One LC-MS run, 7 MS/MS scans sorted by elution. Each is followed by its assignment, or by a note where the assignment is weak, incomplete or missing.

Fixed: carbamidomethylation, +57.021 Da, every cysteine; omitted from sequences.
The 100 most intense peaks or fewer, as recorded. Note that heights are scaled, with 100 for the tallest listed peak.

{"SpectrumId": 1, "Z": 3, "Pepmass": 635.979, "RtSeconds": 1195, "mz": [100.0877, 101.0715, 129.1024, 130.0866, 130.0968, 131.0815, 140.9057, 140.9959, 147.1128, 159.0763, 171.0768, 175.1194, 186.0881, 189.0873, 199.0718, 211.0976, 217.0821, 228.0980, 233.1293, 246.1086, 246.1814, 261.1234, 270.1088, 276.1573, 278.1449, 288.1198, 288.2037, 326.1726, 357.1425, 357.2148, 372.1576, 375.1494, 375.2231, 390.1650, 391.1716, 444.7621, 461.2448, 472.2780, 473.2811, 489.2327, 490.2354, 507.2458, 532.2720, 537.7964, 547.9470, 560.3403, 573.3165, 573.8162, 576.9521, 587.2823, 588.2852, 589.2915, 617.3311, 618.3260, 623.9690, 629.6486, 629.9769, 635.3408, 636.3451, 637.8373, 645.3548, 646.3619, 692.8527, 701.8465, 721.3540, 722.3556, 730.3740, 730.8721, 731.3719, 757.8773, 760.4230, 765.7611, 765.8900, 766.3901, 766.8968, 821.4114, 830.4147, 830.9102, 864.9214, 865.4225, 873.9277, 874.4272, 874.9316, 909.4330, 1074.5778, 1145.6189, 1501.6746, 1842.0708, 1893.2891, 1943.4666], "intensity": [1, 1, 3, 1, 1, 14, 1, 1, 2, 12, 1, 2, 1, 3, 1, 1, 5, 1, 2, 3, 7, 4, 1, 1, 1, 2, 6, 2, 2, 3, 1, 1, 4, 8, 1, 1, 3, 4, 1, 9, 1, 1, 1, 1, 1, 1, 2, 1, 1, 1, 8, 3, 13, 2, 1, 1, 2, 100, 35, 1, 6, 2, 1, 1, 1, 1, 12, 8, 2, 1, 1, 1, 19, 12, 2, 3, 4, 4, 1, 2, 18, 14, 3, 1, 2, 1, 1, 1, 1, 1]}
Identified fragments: y(1) at 147.1128, y(2) at 276.1573, y(5) at 560.3403, y(7) at 760.4230, y(8)++ at 444.7621, y(10) at 1074.5778, y(10)++ at 537.7964, y(11) at 1145.6189, y(11)++ at 573.3165, y(12)++ at 637.8373, y(14)++ at 730.3740, y(15)++ at 765.8900, y(16)++ at 830.4147, y(17)++ at 873.9277, b(2) at 159.0763, b(3) at 246.1086, b(4) at 375.1494, b(16) at 1501.6746, y(1)-H2O at 129.1024, y(1)-NH3 at 130.0866, y(13)-H2O++ at 692.8527, y(16)-H2O++ at 821.4114, y(17)-H2O++ at 864.9214, y(17)-NH3++ at 865.4225, b(3)-H2O at 228.0980, b(4)-H2O at 357.1425, a(2) at 131.0815, precursor-H2O+++ at 629.6486, precursor-NH3+++ at 629.9769, internal GQ at 186.0881, internal SE-CO at 189.0873, internal SE-H2O at 199.0718, internal SE at 217.0821, internal ASE-H2O at 270.1088, internal ASE at 288.1198, imm. Q at 101.0715, y(11)++ isotope at 573.8162, y(14)++ isotope at 730.8721, y(14)++ 2nd isotope at 731.3719, y(15)++ isotope at 766.3901, y(15)++ 2nd isotope at 766.8968, y(16)++ isotope at 830.9102, y(17)++ isotope at 874.4272, y(17)++ 2nd isotope at 874.9316
Call: SASEAGQEAGEKAEVGKEK selected as M+1
Assignment confidence: 99%
Next best: n/a

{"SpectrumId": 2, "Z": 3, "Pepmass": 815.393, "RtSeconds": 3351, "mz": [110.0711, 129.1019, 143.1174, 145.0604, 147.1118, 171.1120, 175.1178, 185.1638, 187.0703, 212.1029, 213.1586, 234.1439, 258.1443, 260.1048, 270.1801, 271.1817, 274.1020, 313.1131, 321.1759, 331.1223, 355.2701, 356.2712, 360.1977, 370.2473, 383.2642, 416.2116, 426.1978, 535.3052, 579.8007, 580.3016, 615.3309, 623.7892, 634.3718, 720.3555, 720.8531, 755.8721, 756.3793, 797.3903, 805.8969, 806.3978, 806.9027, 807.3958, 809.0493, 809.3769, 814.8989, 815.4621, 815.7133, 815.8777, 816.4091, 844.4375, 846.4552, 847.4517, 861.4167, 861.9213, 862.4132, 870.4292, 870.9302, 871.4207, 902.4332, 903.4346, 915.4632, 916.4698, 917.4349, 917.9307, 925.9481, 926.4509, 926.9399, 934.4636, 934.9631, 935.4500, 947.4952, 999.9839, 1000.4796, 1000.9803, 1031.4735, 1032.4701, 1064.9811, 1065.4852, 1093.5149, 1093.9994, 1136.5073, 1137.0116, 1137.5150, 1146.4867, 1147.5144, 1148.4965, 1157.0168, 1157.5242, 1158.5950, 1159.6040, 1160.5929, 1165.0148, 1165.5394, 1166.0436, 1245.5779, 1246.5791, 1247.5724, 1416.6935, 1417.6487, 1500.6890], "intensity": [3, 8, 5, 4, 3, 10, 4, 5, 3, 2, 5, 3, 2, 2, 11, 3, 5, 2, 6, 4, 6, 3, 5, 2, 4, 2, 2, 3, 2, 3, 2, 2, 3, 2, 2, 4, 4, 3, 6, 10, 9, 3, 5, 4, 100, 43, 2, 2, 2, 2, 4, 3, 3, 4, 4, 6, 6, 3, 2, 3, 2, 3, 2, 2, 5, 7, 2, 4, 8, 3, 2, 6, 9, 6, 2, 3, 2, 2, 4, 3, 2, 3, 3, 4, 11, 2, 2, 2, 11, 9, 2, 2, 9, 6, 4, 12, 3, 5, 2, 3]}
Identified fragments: y(1) at 147.1118, y(2) at 234.1439, y(3) at 321.1759, y(5) at 535.3052, y(6) at 634.3718, y(8) at 846.4552, y(9) at 947.4952, y(11) at 1158.5950, y(11)++ at 579.8007, y(14)++ at 720.3555, y(15)++ at 755.8721, y(16)++ at 806.3978, y(17)++ at 870.4292, y(18)++ at 934.4636, y(19)++ at 999.9839, y(22)++ at 1136.5073, b(2) at 171.1120, b(3) at 258.1443, b(12) at 1147.5144, y(1)-H2O at 129.1019, y(16)-H2O++ at 797.3903, y(17)-H2O++ at 861.4167, y(17)-NH3++ at 861.9213, y(18)-NH3++ at 925.9481, b(5)-H2O at 426.1978, a(2) at 143.1174, precursor-NH3+++ at 809.0493, internal SGE at 274.1020, internal GSGE at 331.1223, imm. H at 110.0711, y(11)++ isotope at 580.3016, y(14)++ isotope at 720.8531, y(15)++ isotope at 756.3793, y(16)++ isotope at 806.9027, precursor-NH3+++ isotope at 809.3769, y(8) isotope at 847.4517, y(17)++ isotope at 870.9302, y(18)-NH3++ isotope at 926.4509, y(18)++ isotope at 934.9631, y(19)++ isotope at 1000.4796, y(19)++ 2nd isotope at 1000.9803, y(22)++ isotope at 1137.0116, y(22)++ 2nd isotope at 1137.5150, y(11) isotope at 1159.6040
Call: IGSGEMQQTASGHPNTPDVTLSSK selected as M+2
Assignment confidence: 99%
Next best: n/a

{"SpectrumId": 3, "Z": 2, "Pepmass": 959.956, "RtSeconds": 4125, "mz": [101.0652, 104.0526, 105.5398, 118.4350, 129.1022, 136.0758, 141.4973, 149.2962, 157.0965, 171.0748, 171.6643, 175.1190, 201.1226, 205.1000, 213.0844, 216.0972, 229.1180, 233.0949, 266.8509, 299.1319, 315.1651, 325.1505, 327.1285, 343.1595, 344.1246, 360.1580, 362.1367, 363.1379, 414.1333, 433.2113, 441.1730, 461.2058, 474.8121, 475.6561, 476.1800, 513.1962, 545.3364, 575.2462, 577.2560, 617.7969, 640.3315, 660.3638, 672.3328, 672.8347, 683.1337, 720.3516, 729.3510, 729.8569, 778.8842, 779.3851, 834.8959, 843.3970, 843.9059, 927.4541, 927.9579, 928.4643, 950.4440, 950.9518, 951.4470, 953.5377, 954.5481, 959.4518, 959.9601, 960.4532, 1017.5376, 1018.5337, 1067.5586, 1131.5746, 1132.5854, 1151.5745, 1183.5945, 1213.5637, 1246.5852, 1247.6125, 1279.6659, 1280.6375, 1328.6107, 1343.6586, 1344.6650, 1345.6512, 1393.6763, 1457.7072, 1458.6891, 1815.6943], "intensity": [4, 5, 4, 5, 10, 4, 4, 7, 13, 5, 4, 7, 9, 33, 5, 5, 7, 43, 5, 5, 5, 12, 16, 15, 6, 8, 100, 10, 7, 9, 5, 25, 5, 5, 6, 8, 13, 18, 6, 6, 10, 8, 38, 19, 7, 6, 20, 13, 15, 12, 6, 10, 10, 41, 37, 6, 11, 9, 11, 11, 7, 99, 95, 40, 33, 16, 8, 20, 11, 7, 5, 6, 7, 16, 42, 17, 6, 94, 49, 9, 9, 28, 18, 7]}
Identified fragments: y(4) at 545.3364, y(5) at 660.3638, y(8) at 1017.5376, y(9) at 1131.5746, y(10) at 1246.5852, y(11) at 1343.6586, y(11)++ at 672.3328, y(12) at 1457.7072, y(12)++ at 729.3510, y(13)++ at 778.8842, y(14)++ at 843.3970, b(2) at 233.0949, b(3) at 362.1367, b(4) at 461.2058, b(5) at 575.2462, y(1)-H2O at 129.1022, y(8)-CH4SO at 953.5377, y(11)-CH4SO++ at 640.3315, y(12)-H2O++ at 720.3516, y(14)-NH3++ at 834.8959, b(3)-H2O at 344.1246, a(2) at 205.1000, a(4) at 433.2113, precursor-CH4SO++ at 927.4541, precursor-H2O++ at 950.4440, precursor++ at 959.4518, internal EV-CO at 201.1226, internal PD at 213.0844, internal EV at 229.1180, internal EVN-H2O at 325.1505, internal NPD at 327.1285, internal EVN at 343.1595, internal MEV at 360.1580, internal NPDN at 441.1730, imm. M at 104.0526, b(3) isotope at 363.1379, y(11)++ isotope at 672.8347, y(12)++ isotope at 729.8569, y(13)++ isotope at 779.3851, y(14)++ isotope at 843.9059, precursor-CH4SO++ isotope at 927.9579, precursor-CH4SO++ 2nd isotope at 928.4643, precursor-H2O++ isotope at 950.9518, precursor-H2O++ 2nd isotope at 951.4470, y(8)-CH4SO isotope at 954.5481, precursor++ isotope at 959.9601, precursor++ 2nd isotope at 960.4532, y(8) isotope at 1018.5337, y(9) isotope at 1132.5854, y(11) isotope at 1344.6650
Call: TMEVNPDNPIM[+15.9949]DELRK selected as M+1
Assignment confidence: 98%
Next best: n/a

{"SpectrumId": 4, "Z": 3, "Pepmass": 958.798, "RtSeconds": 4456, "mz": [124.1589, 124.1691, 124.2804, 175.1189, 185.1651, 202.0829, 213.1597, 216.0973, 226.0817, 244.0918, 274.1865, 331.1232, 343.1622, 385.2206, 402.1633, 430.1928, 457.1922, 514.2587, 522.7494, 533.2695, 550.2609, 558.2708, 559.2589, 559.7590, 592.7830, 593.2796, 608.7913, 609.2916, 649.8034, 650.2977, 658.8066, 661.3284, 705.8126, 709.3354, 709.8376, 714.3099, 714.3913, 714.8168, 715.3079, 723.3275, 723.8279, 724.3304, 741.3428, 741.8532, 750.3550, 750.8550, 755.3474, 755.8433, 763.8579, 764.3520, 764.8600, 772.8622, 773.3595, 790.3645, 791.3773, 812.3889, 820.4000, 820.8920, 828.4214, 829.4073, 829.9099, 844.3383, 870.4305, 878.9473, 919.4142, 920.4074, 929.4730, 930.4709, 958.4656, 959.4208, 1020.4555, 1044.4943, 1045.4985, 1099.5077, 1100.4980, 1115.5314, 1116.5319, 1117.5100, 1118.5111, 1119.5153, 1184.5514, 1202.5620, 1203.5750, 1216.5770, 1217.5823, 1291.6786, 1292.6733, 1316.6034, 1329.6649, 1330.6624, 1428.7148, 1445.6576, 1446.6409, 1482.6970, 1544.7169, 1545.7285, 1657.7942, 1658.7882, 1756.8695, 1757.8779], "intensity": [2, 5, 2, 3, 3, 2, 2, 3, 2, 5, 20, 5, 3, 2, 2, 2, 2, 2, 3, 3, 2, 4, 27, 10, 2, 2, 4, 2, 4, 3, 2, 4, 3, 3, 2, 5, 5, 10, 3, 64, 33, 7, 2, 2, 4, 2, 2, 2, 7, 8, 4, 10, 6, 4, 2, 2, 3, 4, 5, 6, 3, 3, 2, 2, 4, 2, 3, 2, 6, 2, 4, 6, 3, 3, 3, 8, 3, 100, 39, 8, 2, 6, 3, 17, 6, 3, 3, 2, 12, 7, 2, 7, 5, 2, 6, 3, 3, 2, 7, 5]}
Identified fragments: y(1) at 175.1189, y(2) at 274.1865, y(5) at 533.2695, y(6) at 661.3284, y(7) at 790.3645, y(8) at 919.4142, y(9) at 1020.4555, y(10) at 1117.5100, y(10)++ at 559.2589, y(11) at 1216.5770, y(11)++ at 608.7913, y(12) at 1329.6649, y(13) at 1428.7148, b(3) at 385.2206, b(4) at 514.2587, b(7) at 828.4214, b(8) at 929.4730, b(9) at 1044.4943, b(9)++ at 522.7494, b(10) at 1115.5314, b(10)++ at 558.2708, b(11) at 1202.5620, b(12) at 1316.6034, b(12)++ at 658.8066, b(13) at 1445.6576, b(13)++ at 723.3275, b(14) at 1544.7169, b(14)++ at 772.8622, b(15) at 1657.7942, b(15)++ at 829.4073, b(16) at 1756.8695, b(16)++ at 878.9473, y(10)-H2O at 1099.5077, y(10)-H2O++ at 550.2609, b(11)-H2O at 1184.5514, b(11)-H2O++ at 592.7830, b(11)-NH3++ at 593.2796, b(12)-H2O++ at 649.8034, b(13)-NH3++ at 714.8168, b(14)-H2O++ at 763.8579, b(14)-NH3++ at 764.3520, b(15)-H2O++ at 820.4000, b(15)-NH3++ at 820.8920, b(16)-NH3++ at 870.4305, precursor+++ at 958.4656, internal VL-CO at 185.1651, internal SN at 202.0829, internal VL at 213.1597, internal NT at 216.0973, internal NE-H2O at 226.0817, internal NE at 244.0918, internal NTD at 331.1232, internal NEV at 343.1622, internal NTDA at 402.1633, internal SNEV at 430.1928, internal PTEE at 457.1922, y(10)++ isotope at 559.7590, y(11)++ isotope at 609.2916, b(13)++ isotope at 723.8279, b(13)++ 2nd isotope at 724.3304, b(14)-NH3++ isotope at 764.8600, b(14)++ isotope at 773.3595, b(15)++ isotope at 829.9099, b(8) isotope at 930.4709, b(9) isotope at 1045.4985, b(10) isotope at 1116.5319, y(10) isotope at 1118.5111, y(10) 2nd isotope at 1119.5153, b(11) isotope at 1203.5750, y(11) isotope at 1217.5823, y(12) isotope at 1330.6624, b(14) isotope at 1545.7285, b(15) isotope at 1658.7882, b(16) isotope at 1757.8779
Call: RLDESLNTDASNEVLVPTEEQGSDVR selected as M+1
Assignment confidence: 99%
Next best: n/a

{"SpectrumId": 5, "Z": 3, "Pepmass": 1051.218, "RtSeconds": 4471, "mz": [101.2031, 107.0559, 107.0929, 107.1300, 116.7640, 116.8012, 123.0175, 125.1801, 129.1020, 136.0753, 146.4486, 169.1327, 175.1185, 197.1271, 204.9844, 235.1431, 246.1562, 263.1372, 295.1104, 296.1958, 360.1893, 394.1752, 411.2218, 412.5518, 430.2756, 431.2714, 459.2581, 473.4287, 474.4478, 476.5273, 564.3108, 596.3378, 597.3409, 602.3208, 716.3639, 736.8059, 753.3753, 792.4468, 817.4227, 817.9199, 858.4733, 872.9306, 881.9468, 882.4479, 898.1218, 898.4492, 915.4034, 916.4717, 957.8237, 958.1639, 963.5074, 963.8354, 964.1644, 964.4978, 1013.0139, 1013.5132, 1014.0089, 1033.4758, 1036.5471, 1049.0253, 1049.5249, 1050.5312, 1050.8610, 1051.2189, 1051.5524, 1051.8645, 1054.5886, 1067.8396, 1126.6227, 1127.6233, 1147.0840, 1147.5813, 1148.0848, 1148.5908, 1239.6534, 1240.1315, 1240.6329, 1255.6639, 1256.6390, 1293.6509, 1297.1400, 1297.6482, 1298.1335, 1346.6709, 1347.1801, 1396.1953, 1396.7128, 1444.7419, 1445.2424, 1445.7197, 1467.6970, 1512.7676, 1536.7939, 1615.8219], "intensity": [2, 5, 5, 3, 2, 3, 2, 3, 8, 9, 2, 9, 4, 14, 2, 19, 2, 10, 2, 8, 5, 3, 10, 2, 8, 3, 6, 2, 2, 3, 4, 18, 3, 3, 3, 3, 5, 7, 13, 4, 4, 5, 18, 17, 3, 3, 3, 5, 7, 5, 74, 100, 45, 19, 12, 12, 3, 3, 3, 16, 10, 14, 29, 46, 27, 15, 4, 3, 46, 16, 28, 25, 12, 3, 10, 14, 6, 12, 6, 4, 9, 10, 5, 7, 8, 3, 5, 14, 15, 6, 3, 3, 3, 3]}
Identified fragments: y(1) at 175.1185, y(2) at 246.1562, y(4) at 430.2756, y(6) at 602.3208, y(7) at 716.3639, y(8) at 817.4227, y(9) at 916.4717, y(11) at 1126.6227, y(12) at 1255.6639, y(14) at 1512.7676, y(20)++ at 1049.0253, y(22)++ at 1147.0840, y(24)++ at 1239.6534, y(25)++ at 1297.1400, y(26)++ at 1346.6709, y(27)++ at 1396.1953, y(28)++ at 1444.7419, y(28)+++ at 963.5074, b(2) at 263.1372, b(3) at 360.1893, b(4) at 459.2581, b(8) at 858.4733, b(10) at 1054.5886, b(19)++ at 1013.0139, a(2) at 235.1431, internal VP-CO at 169.1327, internal VP at 197.1271, internal VPV at 296.1958, internal PVVD at 411.2218, internal PVVDGK at 596.3378, imm. Y at 136.0753, internal PVVDGK isotope at 597.3409, y(28)+++ isotope at 963.8354, y(28)+++ 2nd isotope at 964.1644, y(28)+++ 3rd isotope at 964.4978, b(19)++ isotope at 1013.5132, b(19)++ 2nd isotope at 1014.0089, y(20)++ isotope at 1049.5249, y(11) isotope at 1127.6233, y(22)++ isotope at 1147.5813, y(22)++ 2nd isotope at 1148.0848, y(22)++ 3rd isotope at 1148.5908, y(25)++ isotope at 1297.6482, y(26)++ isotope at 1347.1801, y(28)++ isotope at 1445.2424
Call: YVPVVDGKPVPEGTEAEKEPLVTNGDALAR selected as M+1
Assignment confidence: 99%
Next best: n/a

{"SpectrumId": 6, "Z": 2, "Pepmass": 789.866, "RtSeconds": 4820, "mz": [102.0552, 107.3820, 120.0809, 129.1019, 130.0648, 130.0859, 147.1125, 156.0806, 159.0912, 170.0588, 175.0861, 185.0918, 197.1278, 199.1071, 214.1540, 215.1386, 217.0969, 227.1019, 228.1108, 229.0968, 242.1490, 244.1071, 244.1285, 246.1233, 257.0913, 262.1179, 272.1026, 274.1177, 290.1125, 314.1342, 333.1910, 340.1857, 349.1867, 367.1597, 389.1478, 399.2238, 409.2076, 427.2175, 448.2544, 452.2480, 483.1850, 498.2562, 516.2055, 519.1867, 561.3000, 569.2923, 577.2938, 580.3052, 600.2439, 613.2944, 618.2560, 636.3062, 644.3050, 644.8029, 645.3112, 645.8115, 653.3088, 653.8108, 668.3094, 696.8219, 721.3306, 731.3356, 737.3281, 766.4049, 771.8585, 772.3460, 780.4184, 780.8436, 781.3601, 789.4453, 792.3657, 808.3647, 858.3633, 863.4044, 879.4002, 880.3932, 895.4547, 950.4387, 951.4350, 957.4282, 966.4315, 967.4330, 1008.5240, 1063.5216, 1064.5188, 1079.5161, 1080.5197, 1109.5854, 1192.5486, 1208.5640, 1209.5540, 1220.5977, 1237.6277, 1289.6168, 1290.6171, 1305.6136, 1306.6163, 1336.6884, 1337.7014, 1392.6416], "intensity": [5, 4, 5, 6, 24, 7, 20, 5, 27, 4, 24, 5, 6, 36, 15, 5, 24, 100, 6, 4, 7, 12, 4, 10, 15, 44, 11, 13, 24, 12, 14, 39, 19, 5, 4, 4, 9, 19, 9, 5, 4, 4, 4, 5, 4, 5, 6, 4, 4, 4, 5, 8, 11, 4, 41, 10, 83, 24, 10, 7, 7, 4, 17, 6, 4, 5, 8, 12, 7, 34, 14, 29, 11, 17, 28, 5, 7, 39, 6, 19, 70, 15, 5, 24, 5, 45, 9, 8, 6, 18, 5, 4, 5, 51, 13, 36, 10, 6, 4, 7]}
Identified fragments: y(1) at 147.1125, y(2) at 349.1867, y(3) at 448.2544, y(4) at 577.2938, y(5) at 737.3281, y(6) at 808.3647, y(7) at 879.4002, y(8) at 966.4315, y(9) at 1079.5161, y(10) at 1208.5640, y(11) at 1305.6136, y(11)++ at 653.3088, y(12) at 1392.6416, y(12)++ at 696.8219, b(2) at 274.1177, b(5) at 613.2944, y(1)-H2O at 129.1019, y(1)-NH3 at 130.0859, y(11)-H2O++ at 644.3050, a(2) at 246.1233, internal SPE at 314.1342, internal PEL at 340.1857, internal CEV at 389.1478, internal SPEL at 427.2175, internal PELSA at 498.2562, internal PELSAA at 569.2923, imm. E at 102.0552, imm. W at 159.0912, y(11)-H2O++ isotope at 644.8029, y(11)++ isotope at 653.8108, y(8) isotope at 967.4330, y(9) isotope at 1080.5197, y(11) isotope at 1306.6163
Call: WSPELSAACEVW[+15.9949]K
Assignment confidence: 75%
Next best: none of these (confidence 25%)

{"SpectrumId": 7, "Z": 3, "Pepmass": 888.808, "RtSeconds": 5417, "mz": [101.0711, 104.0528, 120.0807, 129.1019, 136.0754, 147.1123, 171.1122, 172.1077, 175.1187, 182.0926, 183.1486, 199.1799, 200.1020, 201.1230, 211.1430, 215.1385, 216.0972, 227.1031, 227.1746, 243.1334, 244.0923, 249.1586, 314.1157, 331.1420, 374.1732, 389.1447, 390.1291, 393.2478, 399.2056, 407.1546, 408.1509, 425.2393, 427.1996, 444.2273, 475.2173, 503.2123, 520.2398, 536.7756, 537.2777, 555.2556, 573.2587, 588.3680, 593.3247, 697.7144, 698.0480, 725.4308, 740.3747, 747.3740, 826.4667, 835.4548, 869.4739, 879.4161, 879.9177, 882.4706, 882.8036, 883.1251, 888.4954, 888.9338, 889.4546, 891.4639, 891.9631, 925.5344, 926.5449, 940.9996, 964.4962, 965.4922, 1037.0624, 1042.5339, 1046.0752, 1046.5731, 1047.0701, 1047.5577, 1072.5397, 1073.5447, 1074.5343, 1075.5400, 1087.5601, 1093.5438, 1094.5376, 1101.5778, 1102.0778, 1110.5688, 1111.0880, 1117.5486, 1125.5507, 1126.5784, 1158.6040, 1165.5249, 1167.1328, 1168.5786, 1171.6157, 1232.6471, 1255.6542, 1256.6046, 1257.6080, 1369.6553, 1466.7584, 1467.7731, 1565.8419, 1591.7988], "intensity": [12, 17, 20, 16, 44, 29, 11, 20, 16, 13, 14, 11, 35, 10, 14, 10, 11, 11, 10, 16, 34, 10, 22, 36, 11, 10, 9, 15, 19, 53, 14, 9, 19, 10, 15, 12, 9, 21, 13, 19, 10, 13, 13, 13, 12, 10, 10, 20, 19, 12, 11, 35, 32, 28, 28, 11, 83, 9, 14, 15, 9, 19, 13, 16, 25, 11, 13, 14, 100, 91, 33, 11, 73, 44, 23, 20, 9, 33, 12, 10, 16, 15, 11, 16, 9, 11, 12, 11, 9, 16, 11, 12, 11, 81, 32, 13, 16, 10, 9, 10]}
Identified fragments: y(1) at 147.1123, y(5) at 588.3680, y(6) at 725.4308, y(7) at 826.4667, y(8) at 925.5344, y(13) at 1466.7584, y(14) at 1565.8419, y(16)++ at 891.4639, y(17)++ at 940.9996, y(19)++ at 1046.0752, y(20)++ at 1110.5688, y(21)++ at 1167.1328, y(22)++ at 1232.6471, b(2) at 200.1020, b(3) at 331.1420, b(4) at 444.2273, b(5) at 573.2587, b(8) at 882.4706, y(1)-H2O at 129.1019, y(19)-H2O++ at 1037.0624, y(20)-H2O++ at 1101.5778, y(20)-NH3++ at 1102.0778, y(21)-NH3++ at 1158.6040, b(2)-H2O at 182.0926, b(3)-NH3 at 314.1157, b(4)-NH3 at 427.1996, b(5)-H2O at 555.2556, a(1) at 101.0711, a(2) at 172.1077, internal MLE at 374.1732, internal PLVD at 425.2393, imm. M at 104.0528, y(16)++ isotope at 891.9631, y(8) isotope at 926.5449, y(19)++ isotope at 1046.5731, y(19)++ 2nd isotope at 1047.0701, y(13) isotope at 1467.7731
Call: QAMLEPLVDTVDANQIVTHSQLLK selected as M+1
Assignment confidence: 99%
Next best: n/a

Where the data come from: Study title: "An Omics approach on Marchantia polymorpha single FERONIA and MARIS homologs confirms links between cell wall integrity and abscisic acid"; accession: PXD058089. Sampled organism(s): Marchantia polymorpha. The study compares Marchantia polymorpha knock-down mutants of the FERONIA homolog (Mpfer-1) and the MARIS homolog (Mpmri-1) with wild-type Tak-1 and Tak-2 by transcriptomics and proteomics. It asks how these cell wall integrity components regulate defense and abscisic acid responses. The sample: run type: fraction series; material: thallus with rhizoids; pooled conditions: Tak-1, Tak-2, Mpfer-1, Mpmri-1; extract: strong cation exchange fractionation; fraction: SCX fraction 6. Digestion protease: trypsin. The mass spectrometer used was Q Exactive Plus, with HCD as the fragmentation method.